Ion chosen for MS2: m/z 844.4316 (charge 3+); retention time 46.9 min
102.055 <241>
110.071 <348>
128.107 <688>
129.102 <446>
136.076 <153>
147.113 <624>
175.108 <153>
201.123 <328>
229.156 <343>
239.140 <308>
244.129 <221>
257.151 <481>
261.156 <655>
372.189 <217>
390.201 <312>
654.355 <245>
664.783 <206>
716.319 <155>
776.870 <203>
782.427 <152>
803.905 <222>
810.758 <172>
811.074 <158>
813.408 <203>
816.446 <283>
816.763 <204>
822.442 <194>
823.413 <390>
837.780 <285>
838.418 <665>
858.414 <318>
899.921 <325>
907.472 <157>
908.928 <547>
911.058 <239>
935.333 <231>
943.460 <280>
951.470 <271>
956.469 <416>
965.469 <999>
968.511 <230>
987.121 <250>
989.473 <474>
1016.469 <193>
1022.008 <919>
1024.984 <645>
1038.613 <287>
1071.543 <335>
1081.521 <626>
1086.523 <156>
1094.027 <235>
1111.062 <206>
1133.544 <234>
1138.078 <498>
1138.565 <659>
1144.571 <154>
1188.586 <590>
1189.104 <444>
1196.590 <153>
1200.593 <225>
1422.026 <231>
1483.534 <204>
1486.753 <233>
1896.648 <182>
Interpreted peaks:
  965.47 b_16 2+
  1022.01 b_17 2+
  128.11 a_1
  838.42 p-H2O 3+
  261.16 y_2
  1024.98 y_17 2+
  1081.52 y_18 2+
  147.11 y_1
  1188.59 y_20 2+
  908.93 b_15 2+
  1138.08 y_19 2+
  257.15 b_2
  989.47 y_16 2+
  129.10 y_1-H2O
  956.47 b_16-H2O 2+
  110.07 immonium H
  229.16 a_2
  1071.54 b_18 2+
  899.92 b_15-H2O 2+
  858.41 b_14 2+
  390.20 y_3
  239.14 b_2-H2O
  1038.61 b_9
  102.06 immonium E
  244.13 y_2-NH3
  372.19 y_3-H2O
  776.87 b_13 2+
  1016.47 y_17-NH3 2+
  136.08 immonium Y
  1196.59 y_10
Proposed peptide: [Acetyl]-LTILAARQEHC[Carbamidomethyl]GC[Carbamidomethyl]YTLLVENK
ID confidence: very high
PTMs: acetylation on the N-terminus, carbamidomethylation on C11 and carbamidomethylation on C13
Precursor mass error: +2.3 ppm
Bond coverage: 15 of 20
Residues whose order the peaks leave open: A6-E9, H10-C11, G12-C13

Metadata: Organism: Homo sapiens. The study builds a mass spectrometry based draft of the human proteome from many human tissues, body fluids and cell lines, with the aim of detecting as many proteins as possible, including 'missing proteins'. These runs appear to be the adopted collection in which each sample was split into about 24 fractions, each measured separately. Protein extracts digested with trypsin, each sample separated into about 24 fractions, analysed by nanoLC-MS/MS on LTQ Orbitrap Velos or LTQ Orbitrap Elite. The proteins had been digested by trypsin. These are HCD spectra.